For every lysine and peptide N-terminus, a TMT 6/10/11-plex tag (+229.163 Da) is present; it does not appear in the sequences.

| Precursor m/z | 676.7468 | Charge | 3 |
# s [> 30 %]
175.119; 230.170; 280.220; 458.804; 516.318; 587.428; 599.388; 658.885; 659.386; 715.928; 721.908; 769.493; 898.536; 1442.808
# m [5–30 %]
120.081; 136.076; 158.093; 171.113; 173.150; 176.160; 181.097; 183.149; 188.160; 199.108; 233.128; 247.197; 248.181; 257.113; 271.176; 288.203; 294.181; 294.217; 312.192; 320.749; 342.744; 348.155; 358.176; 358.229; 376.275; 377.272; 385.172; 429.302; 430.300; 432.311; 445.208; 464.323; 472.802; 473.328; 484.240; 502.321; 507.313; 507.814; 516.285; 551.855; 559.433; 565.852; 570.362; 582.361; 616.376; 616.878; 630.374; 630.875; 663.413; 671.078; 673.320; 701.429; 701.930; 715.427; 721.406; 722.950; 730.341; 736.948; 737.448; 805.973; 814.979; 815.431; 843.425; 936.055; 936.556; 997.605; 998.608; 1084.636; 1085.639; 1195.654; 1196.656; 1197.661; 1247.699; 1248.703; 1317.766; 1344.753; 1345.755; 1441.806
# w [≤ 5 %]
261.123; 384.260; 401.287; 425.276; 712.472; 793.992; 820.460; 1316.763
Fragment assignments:
y1 +R 175.119
y2 +I 288.203
y3 +L 401.287
y5 +PT 599.388
y6 +I 712.472
y7 +G 769.493
y8 +E 898.536
y9 +V 997.605
y10 +S 1084.636
y11 +Y 1247.699
y12 +P 1344.753
y13 +P 1441.806
y13^2 721.406
b1 +K 587.428
b1^2 294.217
b2^2 +P 342.744
b4^2 +PY 472.802
b5^2 +S 516.318
b6^2 +V 565.852
b7^2 +E 630.374
b8 +G 1316.763
b8^2 658.885
b9^2 +I 715.427
y1-NH3 158.093
y2-NH3 271.176
y3-NH3 384.260
y5-NH3 582.361
b5-H2O^2 507.313
a1 559.433
p-NH3^3 671.078
internal-GI 171.113
internal-PT-H2O 181.097
internal-PT 199.108
internal-PY-CO 233.128
internal-PY 261.123
internal-IPT-H2O 294.181
internal-IPT 312.192
internal-PYS 348.155
internal-PPY 358.176
internal-IPTL 425.276
internal-PPYS 445.208
internal-PPYSVE 673.320
imm. Y 136.076
intact tag 230.170
b5-H2O^2 iso1 507.814
b7^2 iso1 630.875
b8^2 iso1 659.386
b9^2 iso1 715.928
y9 iso1 998.608
y10 iso1 1085.639
y11 iso1 1248.703
b8 iso1 1317.766
y12 iso1 1345.755
Top hit: KPPYSVEGIPTLIR - very high
Mods: only the fixed ones | Calculated monoisotopic mass: 2027.2185 Da | Mass error: +0.0 ppm | Backbone bonds with an ion: 12 of 13 | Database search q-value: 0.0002 | Precursor neutral mass: 2027.219 Da | Order taken from the database: P10-T11

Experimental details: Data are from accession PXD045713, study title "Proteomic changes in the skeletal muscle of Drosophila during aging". Biological source: Drosophila melanogaster. Experimental condition: run type: fraction series; strain: w1118; material: thorax (skeletal muscle), male; mixed conditions: age 1 week and 8 weeks; fraction: 8. Digestion protease: trypsin. These are HCD spectra acquired on Orbitrap Fusion.